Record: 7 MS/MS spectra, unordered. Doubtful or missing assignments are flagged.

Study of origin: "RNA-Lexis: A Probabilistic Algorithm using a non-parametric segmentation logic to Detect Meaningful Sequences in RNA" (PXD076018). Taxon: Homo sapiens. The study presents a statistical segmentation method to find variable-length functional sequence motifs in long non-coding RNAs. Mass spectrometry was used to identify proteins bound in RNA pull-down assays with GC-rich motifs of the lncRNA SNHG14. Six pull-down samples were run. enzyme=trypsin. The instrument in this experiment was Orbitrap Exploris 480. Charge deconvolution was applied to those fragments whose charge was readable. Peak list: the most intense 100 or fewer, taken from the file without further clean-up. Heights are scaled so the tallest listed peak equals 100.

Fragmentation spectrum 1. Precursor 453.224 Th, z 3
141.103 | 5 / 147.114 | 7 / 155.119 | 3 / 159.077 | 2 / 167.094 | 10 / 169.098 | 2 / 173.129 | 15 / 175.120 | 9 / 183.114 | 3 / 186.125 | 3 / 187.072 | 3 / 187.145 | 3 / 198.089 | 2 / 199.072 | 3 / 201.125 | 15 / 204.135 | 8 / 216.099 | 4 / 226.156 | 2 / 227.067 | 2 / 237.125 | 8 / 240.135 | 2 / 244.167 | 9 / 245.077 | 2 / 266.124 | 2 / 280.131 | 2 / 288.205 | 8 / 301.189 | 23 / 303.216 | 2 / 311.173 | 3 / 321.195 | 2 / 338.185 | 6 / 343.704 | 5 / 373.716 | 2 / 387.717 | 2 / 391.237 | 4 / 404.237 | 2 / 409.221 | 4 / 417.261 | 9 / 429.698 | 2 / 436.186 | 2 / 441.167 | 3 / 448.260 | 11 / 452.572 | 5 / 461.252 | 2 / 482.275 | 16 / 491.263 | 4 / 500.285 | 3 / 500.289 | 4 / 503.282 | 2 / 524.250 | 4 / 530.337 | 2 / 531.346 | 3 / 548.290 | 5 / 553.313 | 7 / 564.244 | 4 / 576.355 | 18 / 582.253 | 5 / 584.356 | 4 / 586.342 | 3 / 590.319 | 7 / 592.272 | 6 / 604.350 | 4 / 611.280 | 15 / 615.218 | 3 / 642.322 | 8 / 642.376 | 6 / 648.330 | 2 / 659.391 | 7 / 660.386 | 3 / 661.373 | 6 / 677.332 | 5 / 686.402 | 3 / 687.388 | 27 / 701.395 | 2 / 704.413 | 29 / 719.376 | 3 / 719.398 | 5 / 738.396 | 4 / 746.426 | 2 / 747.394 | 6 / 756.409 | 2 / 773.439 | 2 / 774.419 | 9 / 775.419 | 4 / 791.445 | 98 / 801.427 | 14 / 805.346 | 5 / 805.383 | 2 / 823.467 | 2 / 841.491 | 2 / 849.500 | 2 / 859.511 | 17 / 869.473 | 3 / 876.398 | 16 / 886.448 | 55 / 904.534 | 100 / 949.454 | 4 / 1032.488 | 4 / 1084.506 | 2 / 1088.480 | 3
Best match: RLPDAH[Carbamidomethyl]SDYAR (uncertain)
Ions assigned: 876.398 is y7 | 482.275 is b4 | 611.280 is y5 | 175.120 is y1 | 553.313 is b5 | 747.394 is b6 | 719.398 is a6 | 409.221 is y3 | 524.250 is y4 | 949.454 is b8 | 1088.480 is y9 | 429.698 is y7-H2O++

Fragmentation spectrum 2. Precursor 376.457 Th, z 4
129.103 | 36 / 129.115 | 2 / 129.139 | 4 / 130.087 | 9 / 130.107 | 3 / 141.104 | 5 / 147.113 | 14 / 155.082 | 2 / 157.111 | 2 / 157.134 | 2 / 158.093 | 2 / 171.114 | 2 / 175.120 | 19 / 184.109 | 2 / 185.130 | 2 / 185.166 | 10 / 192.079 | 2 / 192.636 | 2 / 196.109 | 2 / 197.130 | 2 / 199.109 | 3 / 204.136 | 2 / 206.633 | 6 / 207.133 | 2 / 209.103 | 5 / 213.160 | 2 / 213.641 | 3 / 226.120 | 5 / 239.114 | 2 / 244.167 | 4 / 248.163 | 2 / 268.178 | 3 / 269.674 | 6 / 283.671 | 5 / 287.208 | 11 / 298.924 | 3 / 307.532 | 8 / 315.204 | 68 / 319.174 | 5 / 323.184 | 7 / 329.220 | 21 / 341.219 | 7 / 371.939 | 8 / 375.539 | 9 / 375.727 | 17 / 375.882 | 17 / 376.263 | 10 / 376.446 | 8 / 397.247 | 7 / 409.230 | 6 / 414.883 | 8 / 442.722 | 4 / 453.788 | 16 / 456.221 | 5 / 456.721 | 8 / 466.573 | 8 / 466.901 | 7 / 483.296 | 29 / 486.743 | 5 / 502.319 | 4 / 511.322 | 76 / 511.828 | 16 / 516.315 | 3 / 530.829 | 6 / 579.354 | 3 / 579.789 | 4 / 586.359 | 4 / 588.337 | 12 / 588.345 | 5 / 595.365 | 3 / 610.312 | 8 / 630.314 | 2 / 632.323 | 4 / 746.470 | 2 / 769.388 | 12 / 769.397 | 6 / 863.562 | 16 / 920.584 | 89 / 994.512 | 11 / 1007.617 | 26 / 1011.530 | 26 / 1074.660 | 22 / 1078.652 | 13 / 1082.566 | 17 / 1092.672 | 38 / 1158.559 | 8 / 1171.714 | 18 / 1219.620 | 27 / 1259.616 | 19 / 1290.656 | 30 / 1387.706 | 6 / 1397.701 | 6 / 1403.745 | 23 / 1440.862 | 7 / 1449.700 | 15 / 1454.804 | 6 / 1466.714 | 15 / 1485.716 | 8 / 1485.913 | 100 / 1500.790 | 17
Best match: VIAHGK[Carbamidomethyl]DHPTAATK (outside chance); or VIAHGKDH[Carbamidomethyl]PTAATK (outside chance)
Too few site-determining ions to place the modification firmly.
Ions assigned for the first candidate: 129.103 is y1-H2O | 1290.656 is y12 | 1219.620 is y11 | 1403.745 is y13 | 1082.566 is y10 | 147.113 is y1 | 588.337 is y6 | 994.512 is b9-H2O | 185.166 is a2 | 130.087 is y1-NH3 | 610.312 is y11++ | 213.160 is b2 | 248.163 is y2

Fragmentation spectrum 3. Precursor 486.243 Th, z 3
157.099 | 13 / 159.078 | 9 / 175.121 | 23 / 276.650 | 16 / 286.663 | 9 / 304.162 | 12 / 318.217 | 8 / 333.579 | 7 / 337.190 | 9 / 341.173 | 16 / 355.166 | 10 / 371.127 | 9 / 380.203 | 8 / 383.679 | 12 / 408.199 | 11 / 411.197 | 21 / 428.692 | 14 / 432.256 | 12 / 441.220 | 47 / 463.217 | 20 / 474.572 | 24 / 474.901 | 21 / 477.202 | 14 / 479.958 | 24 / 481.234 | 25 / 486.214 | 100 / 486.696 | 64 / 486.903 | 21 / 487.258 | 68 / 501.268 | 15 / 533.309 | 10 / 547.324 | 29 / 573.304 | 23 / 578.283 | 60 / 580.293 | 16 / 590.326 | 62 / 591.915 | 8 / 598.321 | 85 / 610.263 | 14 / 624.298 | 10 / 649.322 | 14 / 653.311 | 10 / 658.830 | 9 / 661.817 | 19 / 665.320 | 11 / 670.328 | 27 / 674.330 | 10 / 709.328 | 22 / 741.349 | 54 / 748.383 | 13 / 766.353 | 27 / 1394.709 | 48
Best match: VGNHTAEGTGTNK[Carbamyl]K (favoured); or VGNHTAEGTGTNKK[Carbamyl] (outside chance)
Too few site-determining ions to place the modification firmly.
Source protein: Double-stranded RNA-binding protein Staufen homolog 1 (STAU1, O95793)
Ions assigned for the first candidate: 590.326 is y5 | 670.328 is y13-H2O++ | 766.353 is b8 | 573.304 is y5-NH3 | 709.328 is b7 | 580.293 is b6 | 157.099 is b2 | 748.383 is y7 | 432.256 is y3 | 383.679 is b8++ | 408.199 is b4 | 533.309 is y4 | 355.166 is b7++ | 286.663 is y5-H2O++ | 337.190 is y6-H2O++ | 318.217 is y2 | 380.203 is a4

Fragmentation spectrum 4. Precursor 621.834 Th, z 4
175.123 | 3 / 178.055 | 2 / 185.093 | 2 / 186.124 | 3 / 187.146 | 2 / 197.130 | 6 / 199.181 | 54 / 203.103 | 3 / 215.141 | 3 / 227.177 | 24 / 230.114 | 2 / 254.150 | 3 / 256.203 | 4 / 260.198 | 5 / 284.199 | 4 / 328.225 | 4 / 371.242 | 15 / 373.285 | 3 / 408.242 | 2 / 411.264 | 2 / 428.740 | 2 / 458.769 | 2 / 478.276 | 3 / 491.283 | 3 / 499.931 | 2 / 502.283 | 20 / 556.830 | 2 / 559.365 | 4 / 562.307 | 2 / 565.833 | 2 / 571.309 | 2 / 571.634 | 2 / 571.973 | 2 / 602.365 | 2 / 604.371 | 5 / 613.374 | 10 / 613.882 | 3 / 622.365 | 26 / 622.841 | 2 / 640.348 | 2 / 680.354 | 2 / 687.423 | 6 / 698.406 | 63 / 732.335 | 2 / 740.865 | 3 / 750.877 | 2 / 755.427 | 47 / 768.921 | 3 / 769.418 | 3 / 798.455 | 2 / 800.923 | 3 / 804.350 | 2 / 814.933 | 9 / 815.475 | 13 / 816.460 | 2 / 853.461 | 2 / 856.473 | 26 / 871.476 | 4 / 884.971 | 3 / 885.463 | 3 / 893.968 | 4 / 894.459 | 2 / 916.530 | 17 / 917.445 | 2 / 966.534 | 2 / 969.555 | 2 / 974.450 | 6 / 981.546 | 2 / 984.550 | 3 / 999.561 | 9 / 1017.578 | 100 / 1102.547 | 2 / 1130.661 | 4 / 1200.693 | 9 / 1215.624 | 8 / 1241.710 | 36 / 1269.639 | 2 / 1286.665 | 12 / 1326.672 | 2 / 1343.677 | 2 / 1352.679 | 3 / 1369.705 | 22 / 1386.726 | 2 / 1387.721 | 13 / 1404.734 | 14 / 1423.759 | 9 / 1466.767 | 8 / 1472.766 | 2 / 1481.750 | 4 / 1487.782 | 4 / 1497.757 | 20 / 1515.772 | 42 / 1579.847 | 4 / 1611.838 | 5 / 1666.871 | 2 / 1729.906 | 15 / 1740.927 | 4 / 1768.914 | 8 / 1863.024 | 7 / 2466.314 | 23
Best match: K[Carbamidomethyl]GDSSAEELKLATQLTGPVMPVR (outside chance); or [Carbamidomethyl]-KGDSSAEELKLATQLTGPVMPVR (outside chance); or KGDSSAEELK[Carbamidomethyl]LATQLTGPVMPVR (outside chance); or KGDSSAEE[Carbamidomethyl]LKLATQLTGPVMPVR (outside chance)
Too few site-determining ions to place the modification firmly.
Ions assigned for the first candidate: 698.406 is y6 | 755.427 is y7 | 1515.772 is b14 | 856.473 is y8 | 1369.705 is b13-H2O | 502.283 is y4 | 1497.757 is b14-H2O | 1729.906 is b16 | 371.242 is y3 | 1387.721 is b13 | 1286.665 is b12 | 814.933 is b15++ | 1768.914 is b17-H2O | 1215.624 is b11 | 197.130 is PV internal | 974.450 is b9 | 1611.838 is b15-NH3 | 893.968 is b17++ | 1487.782 is a14 | 215.141 is LT internal | 254.150 is GPV internal | 884.971 is b17-H2O++ | 186.124 is y3++ | 230.114 is TQ internal | 187.146 is LT-CO internal | 1269.639 is b12-NH3 | 428.740 is y8++ | 1102.547 is b10 | 969.555 is y9

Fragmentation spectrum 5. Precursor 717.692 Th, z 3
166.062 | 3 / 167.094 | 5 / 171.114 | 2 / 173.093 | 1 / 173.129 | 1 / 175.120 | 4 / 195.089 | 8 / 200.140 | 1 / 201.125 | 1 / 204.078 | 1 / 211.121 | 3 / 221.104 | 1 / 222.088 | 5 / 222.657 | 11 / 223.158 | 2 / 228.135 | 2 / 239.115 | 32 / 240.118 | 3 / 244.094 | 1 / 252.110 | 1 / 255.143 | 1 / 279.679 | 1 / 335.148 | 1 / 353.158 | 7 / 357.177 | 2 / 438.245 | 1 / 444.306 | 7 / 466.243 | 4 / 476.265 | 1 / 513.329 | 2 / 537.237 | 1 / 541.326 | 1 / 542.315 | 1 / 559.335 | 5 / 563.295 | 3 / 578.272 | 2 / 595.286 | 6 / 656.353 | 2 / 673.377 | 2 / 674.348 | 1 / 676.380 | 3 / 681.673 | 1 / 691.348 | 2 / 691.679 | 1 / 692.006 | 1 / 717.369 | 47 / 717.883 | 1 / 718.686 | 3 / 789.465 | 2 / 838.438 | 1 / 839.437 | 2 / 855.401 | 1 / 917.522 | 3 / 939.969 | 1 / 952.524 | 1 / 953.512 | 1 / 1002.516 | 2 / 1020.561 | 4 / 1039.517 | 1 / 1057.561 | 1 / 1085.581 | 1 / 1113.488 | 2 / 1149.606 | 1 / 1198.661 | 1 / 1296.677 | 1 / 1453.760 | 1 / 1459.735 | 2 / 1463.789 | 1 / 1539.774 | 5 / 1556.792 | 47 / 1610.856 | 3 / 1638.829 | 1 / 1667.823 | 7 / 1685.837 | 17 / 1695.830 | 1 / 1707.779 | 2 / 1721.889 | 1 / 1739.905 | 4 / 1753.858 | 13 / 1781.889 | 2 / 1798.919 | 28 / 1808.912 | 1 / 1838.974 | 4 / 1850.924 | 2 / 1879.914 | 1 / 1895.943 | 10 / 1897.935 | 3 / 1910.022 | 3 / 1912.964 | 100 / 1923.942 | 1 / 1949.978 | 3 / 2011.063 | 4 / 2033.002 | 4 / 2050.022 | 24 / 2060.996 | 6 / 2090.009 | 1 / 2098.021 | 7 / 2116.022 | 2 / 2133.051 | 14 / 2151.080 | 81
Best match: THNLEPYFESFINN[Deamidated]LRR (secure)
Modifications: deamidation on N14
Source protein: Keratin, type II cytoskeletal 1 (KRT1, P04264)
Ions assigned: 1912.964 is y15 | 2151.080 is prec | 1556.792 is y12 | 239.115 is b2 | 1798.919 is y14 | 2050.022 is y16 | 1685.837 is y13 | 222.657 is y3++ | 1895.943 is y15-NH3 | 353.158 is b3 | 1667.823 is y13-H2O | 444.306 is y3 | 595.286 is b5 | 559.335 is y4 | 1539.774 is y12-NH3 | 1020.561 is y8 | 175.120 is y1 | 466.243 is b4 | 2033.002 is y16-NH3 | 240.118 is b2 isotope | 211.121 is a2 | 223.158 is y3++ isotope | 1707.779 is b14 | 357.177 is NLE internal | 228.135 is NL internal | 656.353 is y5-NH3 | 1781.889 is y14-NH3 | 1459.735 is y11 | 673.377 is y5 | 1149.606 is y9 | 537.237 is EPYF internal | 1296.677 is y10 | 252.110 is HN internal | 541.326 is y4-H2O | 221.104 is b2-H2O | 438.245 is a4 | 200.140 is NL-CO internal | 855.401 is b7 | 335.148 is b3-H2O

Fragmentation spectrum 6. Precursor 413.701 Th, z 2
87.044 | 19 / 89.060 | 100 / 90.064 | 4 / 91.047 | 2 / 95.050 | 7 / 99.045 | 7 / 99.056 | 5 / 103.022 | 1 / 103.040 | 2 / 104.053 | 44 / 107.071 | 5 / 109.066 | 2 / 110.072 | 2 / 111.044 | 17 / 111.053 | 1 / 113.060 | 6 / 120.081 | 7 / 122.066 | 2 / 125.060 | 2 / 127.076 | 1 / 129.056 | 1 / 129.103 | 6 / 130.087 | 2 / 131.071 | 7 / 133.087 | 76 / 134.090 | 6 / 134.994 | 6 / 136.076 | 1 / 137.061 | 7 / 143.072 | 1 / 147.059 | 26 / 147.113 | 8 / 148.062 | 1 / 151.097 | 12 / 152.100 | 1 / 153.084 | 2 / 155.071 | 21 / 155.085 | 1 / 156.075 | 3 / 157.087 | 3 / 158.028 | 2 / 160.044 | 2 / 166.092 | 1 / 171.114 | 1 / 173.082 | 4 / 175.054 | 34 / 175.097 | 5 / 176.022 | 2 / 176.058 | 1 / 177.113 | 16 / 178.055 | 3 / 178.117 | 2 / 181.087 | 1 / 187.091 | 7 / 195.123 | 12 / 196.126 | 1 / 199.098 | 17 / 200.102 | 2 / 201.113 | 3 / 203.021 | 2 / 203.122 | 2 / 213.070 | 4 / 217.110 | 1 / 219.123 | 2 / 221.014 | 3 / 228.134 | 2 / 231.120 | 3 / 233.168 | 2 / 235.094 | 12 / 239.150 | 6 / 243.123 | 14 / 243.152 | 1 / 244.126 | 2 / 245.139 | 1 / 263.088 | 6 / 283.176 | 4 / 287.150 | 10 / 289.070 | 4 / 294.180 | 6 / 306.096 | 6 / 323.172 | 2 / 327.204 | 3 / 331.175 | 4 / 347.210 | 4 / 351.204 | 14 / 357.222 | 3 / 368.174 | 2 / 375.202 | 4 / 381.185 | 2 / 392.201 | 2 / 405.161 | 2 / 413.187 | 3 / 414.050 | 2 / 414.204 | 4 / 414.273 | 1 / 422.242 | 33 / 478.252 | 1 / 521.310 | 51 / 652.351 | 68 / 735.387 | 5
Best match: [Carbamyl]-MMVAGFK (probable)
Modifications: carbamylation on the N-terminus
Source protein: Heterogeneous nuclear ribonucleoprotein U (HNRNPU, Q00839)
Ions assigned: 652.351 is y6 | 521.310 is y5 | 104.053 is imm M | 175.054 is b1 | 422.242 is y4 | 147.059 is a1 | 351.204 is y3 | 147.113 is y1 | 120.081 is imm F | 306.096 is b2 | 294.180 is y2 | 129.103 is y1-H2O | 375.202 is VAGF internal | 228.134 is VAG internal | 130.087 is y1-NH3 | 405.161 is b3 | 148.062 is a1 isotope | 176.058 is b1 isotope

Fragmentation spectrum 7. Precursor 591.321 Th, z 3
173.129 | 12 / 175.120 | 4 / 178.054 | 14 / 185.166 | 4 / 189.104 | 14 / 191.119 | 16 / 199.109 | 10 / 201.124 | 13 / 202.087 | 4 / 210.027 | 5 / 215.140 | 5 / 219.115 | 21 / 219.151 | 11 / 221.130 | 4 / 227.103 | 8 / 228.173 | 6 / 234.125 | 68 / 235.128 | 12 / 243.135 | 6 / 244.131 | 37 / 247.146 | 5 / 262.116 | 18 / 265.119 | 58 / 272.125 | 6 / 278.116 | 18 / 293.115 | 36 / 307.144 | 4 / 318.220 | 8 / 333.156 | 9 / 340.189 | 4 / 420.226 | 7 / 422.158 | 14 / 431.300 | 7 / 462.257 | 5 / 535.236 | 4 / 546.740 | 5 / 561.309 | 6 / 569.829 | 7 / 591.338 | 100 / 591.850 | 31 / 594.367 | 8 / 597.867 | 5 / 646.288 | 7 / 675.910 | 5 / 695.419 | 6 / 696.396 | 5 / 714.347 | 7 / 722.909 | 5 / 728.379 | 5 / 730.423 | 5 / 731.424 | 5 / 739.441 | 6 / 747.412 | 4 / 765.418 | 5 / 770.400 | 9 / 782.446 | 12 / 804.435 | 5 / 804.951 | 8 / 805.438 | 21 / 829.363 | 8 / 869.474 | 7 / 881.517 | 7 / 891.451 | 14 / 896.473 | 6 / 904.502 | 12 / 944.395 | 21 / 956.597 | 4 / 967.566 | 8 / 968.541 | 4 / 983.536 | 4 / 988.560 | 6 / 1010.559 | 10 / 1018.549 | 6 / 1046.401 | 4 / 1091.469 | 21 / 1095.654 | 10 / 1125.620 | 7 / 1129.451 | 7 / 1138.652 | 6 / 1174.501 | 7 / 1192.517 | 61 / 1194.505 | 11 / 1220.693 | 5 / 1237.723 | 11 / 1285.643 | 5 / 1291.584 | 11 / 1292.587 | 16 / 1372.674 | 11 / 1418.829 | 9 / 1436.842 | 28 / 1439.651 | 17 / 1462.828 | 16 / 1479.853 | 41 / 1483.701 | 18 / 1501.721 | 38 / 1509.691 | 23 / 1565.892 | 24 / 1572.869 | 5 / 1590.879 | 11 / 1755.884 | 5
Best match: YEEIVKEVSTYIK[Carbamyl]K (probable)
Modifications: carbamylation on K13
Ions assigned: 265.119 is a2 | 1479.853 is y12 | 293.115 is b2 | 1462.828 is y12-NH3 | 891.451 is b7 | 422.158 is b3 | 782.446 is y6 | 1590.879 is y13-H2O | 1237.723 is y10 | 1010.559 is y8 | 594.367 is y4 | 318.220 is y2 | 804.951 is y13++ | 881.517 is y7 | 569.829 is y9++ | 431.300 is y3 | 1138.652 is y9 | 695.419 is y5 | 731.424 is y12-H2O++ | 765.418 is y6-NH3 | 675.910 is y11++ | 1220.693 is y10-NH3